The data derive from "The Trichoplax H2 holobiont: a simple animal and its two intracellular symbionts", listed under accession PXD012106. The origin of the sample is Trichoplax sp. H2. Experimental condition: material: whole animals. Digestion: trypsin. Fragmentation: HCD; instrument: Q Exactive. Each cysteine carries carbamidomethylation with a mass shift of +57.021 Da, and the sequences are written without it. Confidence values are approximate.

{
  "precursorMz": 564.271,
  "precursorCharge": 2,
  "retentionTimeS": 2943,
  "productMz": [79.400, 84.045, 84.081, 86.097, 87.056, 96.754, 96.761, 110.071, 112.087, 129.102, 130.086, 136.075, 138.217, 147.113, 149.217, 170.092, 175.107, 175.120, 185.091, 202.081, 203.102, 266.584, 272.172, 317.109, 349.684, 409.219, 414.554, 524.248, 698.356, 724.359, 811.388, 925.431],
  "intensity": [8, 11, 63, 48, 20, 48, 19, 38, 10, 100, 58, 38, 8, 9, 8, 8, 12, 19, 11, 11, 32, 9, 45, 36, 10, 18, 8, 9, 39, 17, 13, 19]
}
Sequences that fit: {"TTNSTVDYAR": "99%"}
Modifications: none | Formula: C46H74N14O19 | Monoisotopic mass: 1126.5255 Da | Bond coverage: 6 of 9 | Observed mass: 1126.527 Da
Matched peaks:
ion	m/z
Imm-N	87.056
Imm-R-NH3	112.087
Imm-Y	136.075
a2	175.107
y1	175.120
b2-H2O	185.091
b2	203.102
y3	409.219
y4	524.248
y6	724.359
y7	811.388
y8	925.431